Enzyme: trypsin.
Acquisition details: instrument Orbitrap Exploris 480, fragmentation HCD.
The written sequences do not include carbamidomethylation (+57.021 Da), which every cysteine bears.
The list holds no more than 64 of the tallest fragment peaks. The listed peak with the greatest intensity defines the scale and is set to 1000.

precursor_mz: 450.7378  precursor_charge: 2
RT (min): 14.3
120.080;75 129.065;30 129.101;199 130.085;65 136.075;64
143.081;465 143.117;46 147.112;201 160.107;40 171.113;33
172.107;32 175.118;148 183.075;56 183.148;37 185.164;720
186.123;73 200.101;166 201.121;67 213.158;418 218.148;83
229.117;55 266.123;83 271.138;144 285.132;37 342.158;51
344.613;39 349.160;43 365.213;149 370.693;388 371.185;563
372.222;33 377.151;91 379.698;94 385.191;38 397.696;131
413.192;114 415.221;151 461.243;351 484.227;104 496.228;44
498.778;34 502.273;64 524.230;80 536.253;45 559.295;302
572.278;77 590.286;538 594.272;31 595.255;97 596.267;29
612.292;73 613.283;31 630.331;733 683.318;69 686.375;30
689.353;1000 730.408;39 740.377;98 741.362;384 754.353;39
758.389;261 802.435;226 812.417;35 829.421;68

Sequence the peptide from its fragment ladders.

Precursor: m/z 450.7378; charge: 2+; neutral mass: 899.461 Da.

In the y series, reading runs from the C-terminus and begins at water plus a proton (19.018):
y1 147.112: +128.094 = K
y2 218.148: +71.036 = A
y3 365.213: +147.065 = F
y4 502.273: +137.060 = H
y5 559.295: +57.022 = G
y6 630.331: +71.036 = A
y7 758.389: +128.058 = Q
y8 829.421: +71.032 = A
Difference between MH+ and the last y ion: 71.05 = A

b series | from N-terminus | start H+ (1.007):
b2 143.081: +142.074 = maybe A + A
b3 271.138: +128.057 = Q
b(n) 536.253: +265.115 = a gap that fits H + Q (order open)
b(n) 683.318: +147.065 = F
b(n) 754.353: +71.035 = A
Subtract the last b ion from the whole peptide (MH+, less water): 128.10 = K

The peptide that matches is AAQAGHFAK, with a calculated mass of 899.461 Da.

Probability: 0.99
Peak annotations:
ion	m/z
y1	147.112
y2	218.148
y3	365.213
y4	502.273
y5	559.295
y6	630.331
y7	758.389
y7^2	379.698
y8	829.421
y8^2	415.221
b2	143.081
b3	271.138
b6	536.253
b7	683.318
b8	754.353
y1-H2O	129.101
y1-NH3	130.085
y2-NH3	201.121
y7-NH3	741.362
y7-NH3^2	371.185
internal AG	129.065
internal AQ-CO	172.107
internal AQ	200.101
internal AGH	266.123
internal HF	285.132
internal AGHF	413.192
Imm-F	120.080